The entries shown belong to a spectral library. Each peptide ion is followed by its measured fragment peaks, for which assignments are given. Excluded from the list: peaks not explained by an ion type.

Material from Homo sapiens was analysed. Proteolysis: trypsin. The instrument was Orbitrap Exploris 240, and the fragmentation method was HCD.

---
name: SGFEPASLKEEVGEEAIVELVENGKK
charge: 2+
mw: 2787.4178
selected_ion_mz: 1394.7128
mz_array: [256.130,292.130,332.230,421.170,446.272,497.312,575.315,674.384,771.366,787.469,916.507,1015.578,1046.514,1047.515,1175.557,1274.628,1275.633,1386.213,1386.709,1514.801,1515.804,1871.980]
intensity_array: [19,21,47,23,32,22,42,26,19,28,30,34,24,28,34,26,32,45,100,45,80,19]
assignment: ["int. PAS","b3","y3","b4","y4","int. PASLK","y5","y6","b8-H2O","y7","y8","y9","b10","b10 isotope","b11","b12","b12 isotope","precursor-NH3²⁺","precursor-NH3²⁺ isotope","y14","y14 isotope","y17"]
ID confidence: secure